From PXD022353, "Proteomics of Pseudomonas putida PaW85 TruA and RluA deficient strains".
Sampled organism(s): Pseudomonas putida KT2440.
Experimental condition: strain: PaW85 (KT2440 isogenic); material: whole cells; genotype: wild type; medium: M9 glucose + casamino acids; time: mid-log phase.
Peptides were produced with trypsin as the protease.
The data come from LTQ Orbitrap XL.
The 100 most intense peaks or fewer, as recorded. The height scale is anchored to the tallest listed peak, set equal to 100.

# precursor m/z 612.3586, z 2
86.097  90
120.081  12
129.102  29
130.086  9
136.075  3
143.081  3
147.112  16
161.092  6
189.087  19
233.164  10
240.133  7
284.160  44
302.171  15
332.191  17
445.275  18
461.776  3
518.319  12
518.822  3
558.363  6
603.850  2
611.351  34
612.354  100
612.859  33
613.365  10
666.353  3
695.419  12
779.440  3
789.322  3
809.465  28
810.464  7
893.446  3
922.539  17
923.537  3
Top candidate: STLLNHILGQK, 0.99
PTMs: none | Elemental formula: C54H94N16O16 | Theoretical neutral mass: 1222.7034 Da | Explained intensity: 87% | Cleavages seen: 8 of 10 | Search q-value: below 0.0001 | Source protein: GTPase Era (era, Q88MY4) | Measured neutral mass: 1222.703 Da | Stretches of unproven order: S1-T2, G9-Q10
Matched peaks:
86.097 imm(L/I)
129.102 y1-H2O
130.086 y1-NH3
147.112 y1
161.092 a2
189.087 b2
284.160 b3-H2O
302.171 b3
332.191 y3
445.275 y4
461.776 y8²⁺
518.319 y9²⁺
518.822 y9²⁺ M+1
558.363 y5
603.850 precursor-NH3²⁺
612.354 precursor²⁺
612.859 precursor²⁺ M+1
613.365 precursor²⁺ M+2
666.353 b6
695.419 y6
779.440 b7
809.465 y7
810.464 y7 M+1
922.539 y8
923.537 y8 M+1